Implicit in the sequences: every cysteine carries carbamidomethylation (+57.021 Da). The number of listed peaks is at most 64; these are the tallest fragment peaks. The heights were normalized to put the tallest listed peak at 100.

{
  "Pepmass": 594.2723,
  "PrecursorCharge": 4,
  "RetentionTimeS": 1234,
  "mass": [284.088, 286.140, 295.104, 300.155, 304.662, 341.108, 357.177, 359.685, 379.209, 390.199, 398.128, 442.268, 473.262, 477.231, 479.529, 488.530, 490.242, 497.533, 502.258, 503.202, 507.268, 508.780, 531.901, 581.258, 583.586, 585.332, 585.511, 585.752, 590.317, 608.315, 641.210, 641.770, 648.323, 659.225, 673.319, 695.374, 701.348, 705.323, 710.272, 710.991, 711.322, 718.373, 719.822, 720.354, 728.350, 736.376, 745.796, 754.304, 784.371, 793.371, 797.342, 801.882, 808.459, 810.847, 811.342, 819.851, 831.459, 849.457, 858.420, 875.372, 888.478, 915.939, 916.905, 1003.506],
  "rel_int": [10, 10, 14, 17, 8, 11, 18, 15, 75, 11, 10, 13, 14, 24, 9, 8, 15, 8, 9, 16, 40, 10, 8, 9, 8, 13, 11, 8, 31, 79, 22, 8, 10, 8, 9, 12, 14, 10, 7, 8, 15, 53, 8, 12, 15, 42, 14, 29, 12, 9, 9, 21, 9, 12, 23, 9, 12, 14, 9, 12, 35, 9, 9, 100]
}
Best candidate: QDGGGEDLFCHHTAIQTQGFR, 99%
Modified residues: only the fixed ones | Elemental formula: C100H148N32O34S | Share of listed intensity explained: 46% | Bond coverage: 10 of 20 | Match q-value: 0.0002 | Organism: Myxococcus xanthus | Neutral mass: 2373.060 Da | Specificity: one end was not made by the enzyme | Residues whose order the peaks leave open: Q1-D2, G3-E6, C10-A14, G19-R21
Fragment assignments: 608.32 (y5) | 379.21 (y3) | 736.38 (y6) | 507.27 (y4) | 754.30 (b8-H2O) | 811.34 (b15-NH3^2) | 641.21 (b7-H2O) | 801.88 (y13^2) | 490.24 (y4-NH3) | 359.69 (y6-H2O^2) | 711.32 (y19^3+i) | 728.35 (y12^2) | 849.46 (y7) | 875.37 (b16-NH3^2) | 810.85 (b15-H2O^2) | 341.11 (b4-NH3) | 398.13 (b5-NH3) | 284.09 (b3-NH3) | 819.85 (b15^2) | 793.37 (y13-NH3^2) | 915.94 (y15^2) | 858.42 (y14^2) | 659.23 (b7) | 710.99 (y19^3) | 304.66 (y5^2)

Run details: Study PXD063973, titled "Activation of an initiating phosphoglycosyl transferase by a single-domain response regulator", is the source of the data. The sample derives from Myxococcus xanthus DK 1622. Sample conditions: strain: DK1622 background; material: cells. Cleavage enzyme: trypsin. Which instrument and fragmentation? Orbitrap Exploris 480 and HCD.